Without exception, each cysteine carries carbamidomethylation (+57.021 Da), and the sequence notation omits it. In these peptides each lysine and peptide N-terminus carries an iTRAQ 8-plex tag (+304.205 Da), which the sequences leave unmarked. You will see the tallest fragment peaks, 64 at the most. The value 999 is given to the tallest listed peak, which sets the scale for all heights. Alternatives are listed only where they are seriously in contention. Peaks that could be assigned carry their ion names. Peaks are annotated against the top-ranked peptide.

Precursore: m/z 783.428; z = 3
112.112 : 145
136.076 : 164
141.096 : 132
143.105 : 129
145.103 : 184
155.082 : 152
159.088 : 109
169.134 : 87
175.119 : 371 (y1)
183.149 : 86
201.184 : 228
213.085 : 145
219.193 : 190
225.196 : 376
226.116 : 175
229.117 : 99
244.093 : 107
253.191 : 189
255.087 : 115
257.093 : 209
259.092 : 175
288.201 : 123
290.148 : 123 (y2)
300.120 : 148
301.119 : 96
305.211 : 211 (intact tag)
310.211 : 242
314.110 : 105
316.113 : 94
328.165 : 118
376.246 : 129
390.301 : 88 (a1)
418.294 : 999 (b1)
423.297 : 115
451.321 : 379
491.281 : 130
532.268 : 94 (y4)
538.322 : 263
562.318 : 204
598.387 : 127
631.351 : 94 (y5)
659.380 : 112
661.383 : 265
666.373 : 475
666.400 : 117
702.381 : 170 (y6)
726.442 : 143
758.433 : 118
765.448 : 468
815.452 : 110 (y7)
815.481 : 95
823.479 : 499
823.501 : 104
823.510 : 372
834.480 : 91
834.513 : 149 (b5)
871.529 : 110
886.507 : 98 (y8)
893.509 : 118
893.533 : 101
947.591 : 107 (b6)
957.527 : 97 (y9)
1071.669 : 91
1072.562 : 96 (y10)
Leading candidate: LPFTALGSGQDAALAVLEDR
Confidence in the match: very strong, 98%
Mods: only the fixed ones
Chemical formula: C97[13C]7H170N27[15N]O33
Calculated monoisotopic mass: 2347.2690 Da
Bond coverage: 12 of 19
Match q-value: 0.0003
Protein: Proteasome subunit beta (PSMB10, A0ABI7W6Z8)
Species: Felis catus
Measured neutral mass: 2347.262 Da
Order taken from the database: P2-A5, G7-Q10, L17-E18

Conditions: The sample was sourced from Felis catus. The sample: time: 7 days post-infection. Digestion: trypsin. Acquisition instrument: TripleTOF 5600.